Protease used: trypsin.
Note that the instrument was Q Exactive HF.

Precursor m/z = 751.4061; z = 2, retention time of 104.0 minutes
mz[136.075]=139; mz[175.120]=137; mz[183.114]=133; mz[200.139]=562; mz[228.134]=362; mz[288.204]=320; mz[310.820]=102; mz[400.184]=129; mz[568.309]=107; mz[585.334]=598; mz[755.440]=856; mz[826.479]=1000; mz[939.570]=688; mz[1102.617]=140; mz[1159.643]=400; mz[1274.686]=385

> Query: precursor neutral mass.
Take the m/z, subtract 1.00728, multiply what remains by 2, and you get 1500.798 Da.

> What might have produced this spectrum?
NLDGYLAGIPAELR
P(correct): 99%

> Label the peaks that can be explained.
- imm Y, 136.075
- y1, 175.120
- a2, 200.139
- b2, 228.134
- y2, 288.204
- b4, 400.184
- y5-17, 568.309
- y5, 585.334
- y7, 755.440
- y8, 826.479
- y9, 939.570
- y10, 1102.617
- y11, 1159.643
- y12, 1274.686

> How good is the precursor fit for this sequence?
Computed m/z 751.4041, giving +2.7 ppm error.

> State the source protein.
Chorismate synthase (aroC, A0ACD4BB37, Microbacterium maritypicum), residues 380 to 393.

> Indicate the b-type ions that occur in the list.
b2 and b4.